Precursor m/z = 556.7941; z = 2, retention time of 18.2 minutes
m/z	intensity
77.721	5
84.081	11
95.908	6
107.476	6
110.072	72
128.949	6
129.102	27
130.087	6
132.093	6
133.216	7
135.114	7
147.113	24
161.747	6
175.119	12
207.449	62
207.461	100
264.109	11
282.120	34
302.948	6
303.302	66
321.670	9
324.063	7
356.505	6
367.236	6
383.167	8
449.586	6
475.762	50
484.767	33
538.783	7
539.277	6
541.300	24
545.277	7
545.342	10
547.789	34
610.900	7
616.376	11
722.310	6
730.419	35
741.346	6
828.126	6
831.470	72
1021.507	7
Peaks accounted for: y8 at 831.470; immonium H at 110.072; y9-H2O(2+) at 475.762; y7 at 730.419; b3 at 282.120; prec-H2O(2+) at 547.789; y9(2+) at 484.767; y1 at 175.119; b3-H2O at 264.109; y6 at 616.376; y5 at 545.342; b4 at 383.167
Peptide: SGHTNAVATVR
Probability correct: 0.99
Mods: none | Molecular formula: C45H77N17O16 | Calculated mass: 1111.5734 Da | Intensity explained: 45% | Cleavages seen: 6 of 10 | Protein match: Pleiotropic regulator 1 (Plrg1, Q922V4) | Protein's organism: Mus musculus | Cleavage: one end was not made by the enzyme | Residues the ladder does not order: S1-G2, V7-V10

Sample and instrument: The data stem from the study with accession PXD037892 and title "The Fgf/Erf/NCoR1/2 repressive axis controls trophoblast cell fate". The origin of the sample is Mus musculus. Sample conditions: strain: TSGFP trophoblast stem cell line; material: trophoblast stem cells; genotype: Tbl1x-3xFlag overexpression; treatment: PD0325901; dose: 3 µM; extract: anti-FLAG co-immunoprecipitation of nuclear extract, on-bead digest; method: Q Exactive HF. Digestion was done with trypsin. The spectra were recorded with HCD fragmentation.